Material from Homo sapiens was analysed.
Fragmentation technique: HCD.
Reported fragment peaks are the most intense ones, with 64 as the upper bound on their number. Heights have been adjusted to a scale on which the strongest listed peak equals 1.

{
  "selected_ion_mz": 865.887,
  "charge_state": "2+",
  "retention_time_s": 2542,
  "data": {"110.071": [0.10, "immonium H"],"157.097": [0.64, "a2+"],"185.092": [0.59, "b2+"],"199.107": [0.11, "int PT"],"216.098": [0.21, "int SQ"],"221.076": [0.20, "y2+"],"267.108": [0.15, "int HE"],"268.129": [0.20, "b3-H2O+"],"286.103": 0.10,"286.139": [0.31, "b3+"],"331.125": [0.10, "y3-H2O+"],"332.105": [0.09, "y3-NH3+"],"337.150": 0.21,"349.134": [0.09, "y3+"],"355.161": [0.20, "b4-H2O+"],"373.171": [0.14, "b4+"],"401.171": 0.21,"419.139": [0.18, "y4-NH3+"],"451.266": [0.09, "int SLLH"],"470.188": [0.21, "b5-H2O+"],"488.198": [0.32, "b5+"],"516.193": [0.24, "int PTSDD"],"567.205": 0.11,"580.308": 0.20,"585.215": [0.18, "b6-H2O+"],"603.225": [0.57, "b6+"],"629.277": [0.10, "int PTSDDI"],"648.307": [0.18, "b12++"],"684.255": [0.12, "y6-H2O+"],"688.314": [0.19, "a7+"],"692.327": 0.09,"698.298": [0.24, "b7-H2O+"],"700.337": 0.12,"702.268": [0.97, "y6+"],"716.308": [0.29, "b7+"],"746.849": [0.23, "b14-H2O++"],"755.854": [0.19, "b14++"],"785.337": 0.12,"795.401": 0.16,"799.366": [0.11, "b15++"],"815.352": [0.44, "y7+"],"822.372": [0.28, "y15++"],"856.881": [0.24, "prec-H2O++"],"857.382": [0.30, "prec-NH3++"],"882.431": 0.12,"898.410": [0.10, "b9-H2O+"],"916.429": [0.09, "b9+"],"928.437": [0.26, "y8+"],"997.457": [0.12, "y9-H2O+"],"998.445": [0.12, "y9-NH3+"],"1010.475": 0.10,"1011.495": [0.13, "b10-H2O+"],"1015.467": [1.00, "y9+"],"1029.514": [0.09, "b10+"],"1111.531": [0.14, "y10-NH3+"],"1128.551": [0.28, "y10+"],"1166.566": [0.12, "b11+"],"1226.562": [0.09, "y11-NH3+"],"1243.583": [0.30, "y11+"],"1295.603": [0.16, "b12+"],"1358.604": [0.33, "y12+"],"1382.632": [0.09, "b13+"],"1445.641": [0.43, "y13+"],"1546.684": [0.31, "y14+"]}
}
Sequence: SPTSDDISLLHESQSD
Certainty: 0.99
Mods: none
Calculated mass: 1729.7643 Da
Backbone bonds with an ion: 15 of 15
From protein: RING finger protein 11 (RNF11, Q9Y3C5)
Species: Homo sapiens
Observed mass: 1729.759 Da
Order not fixed by the main ion series: none